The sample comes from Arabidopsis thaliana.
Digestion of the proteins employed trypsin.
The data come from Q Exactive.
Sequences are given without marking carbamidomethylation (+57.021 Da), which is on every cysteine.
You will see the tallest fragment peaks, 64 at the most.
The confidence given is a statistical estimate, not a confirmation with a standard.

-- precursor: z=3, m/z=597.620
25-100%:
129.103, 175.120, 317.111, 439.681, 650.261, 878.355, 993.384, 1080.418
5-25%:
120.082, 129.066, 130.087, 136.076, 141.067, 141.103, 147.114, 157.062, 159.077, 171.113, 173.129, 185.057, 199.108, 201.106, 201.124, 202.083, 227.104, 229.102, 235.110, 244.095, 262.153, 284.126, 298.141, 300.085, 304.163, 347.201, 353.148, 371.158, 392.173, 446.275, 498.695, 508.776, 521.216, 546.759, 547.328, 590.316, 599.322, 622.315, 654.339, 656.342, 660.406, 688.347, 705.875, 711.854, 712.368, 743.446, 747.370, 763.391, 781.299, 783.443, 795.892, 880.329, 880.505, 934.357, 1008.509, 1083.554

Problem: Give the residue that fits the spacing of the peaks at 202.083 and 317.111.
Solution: It works out to 115.028, which fits aspartate (D) (residue mass 115.027).

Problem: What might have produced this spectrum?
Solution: SNDVDQTSHM(+15.99)LTVATR (99%)

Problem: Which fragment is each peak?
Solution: 175.12 is y1, 347.20 is y3, 446.28 is y4, 547.33 is y5, 660.41 is y6, 688.35 is y12++, 202.08 is b2, 317.11 is b3, 743.45 is y7-CH4SO, 880.51 is y8-CH4SO, 622.32 is y11-NH3++, 656.34 is y12-CH4SO++, 185.06 is b2-NH3, 300.09 is b3-NH3

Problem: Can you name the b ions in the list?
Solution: b2 and b3.

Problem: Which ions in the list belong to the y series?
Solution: y1, y3, y4, y5, y6 and y12.

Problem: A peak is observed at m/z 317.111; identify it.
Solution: Identity of m/z 317.111: b3 - the first 3 residues (SND), charge 1+.

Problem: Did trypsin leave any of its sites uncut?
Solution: None.